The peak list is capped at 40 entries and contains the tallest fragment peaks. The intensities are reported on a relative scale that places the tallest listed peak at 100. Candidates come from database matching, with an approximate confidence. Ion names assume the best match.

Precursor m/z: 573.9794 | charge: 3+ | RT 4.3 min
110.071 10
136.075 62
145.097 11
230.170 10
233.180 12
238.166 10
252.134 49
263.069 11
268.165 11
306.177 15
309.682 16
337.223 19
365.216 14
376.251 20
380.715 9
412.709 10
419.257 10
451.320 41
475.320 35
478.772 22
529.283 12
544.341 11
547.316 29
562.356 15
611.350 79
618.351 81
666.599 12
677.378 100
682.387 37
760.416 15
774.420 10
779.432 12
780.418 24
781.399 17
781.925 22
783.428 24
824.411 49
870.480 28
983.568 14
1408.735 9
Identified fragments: 451.320 (y1), 611.350 (y2), 306.177 (y2 2+), 682.387 (y3), 783.428 (y4), 376.251 (b1), 475.320 (b2), 562.356 (b3), 677.378 (b4), 824.411 (b5), 544.341 (b3-H2O), 760.416 (b5-CH4SO), 263.069 (internal-DM(+15.99))
Matches:
#1 (+304.21)-AVSDM(+15.99)LTAC(+57.02)K(+304.21): 0.99
PTMs: a TMTpro tag on the N-terminus, oxidation on M5, carbamidomethylation on C9 and a TMTpro tag on K10
Calculated mass: 1718.9192 Da
Precursor mass error: -1.7 ppm
Matched intensity: 45%
Protein: Talin-2 (TLN2, Q9Y4G6)
Taxon: Homo sapiens
Observed mass: 1718.916 Da

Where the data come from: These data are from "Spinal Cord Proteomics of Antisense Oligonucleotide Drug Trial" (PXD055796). Sample organism: Homo sapiens. Experimental condition: run type: fraction series; material: spinal cord tissue; extract: high-pH reversed-phase peptide fraction; fraction: 05. The protein sample was treated with trypsin for digestion. Instrument: Orbitrap Astral, HCD.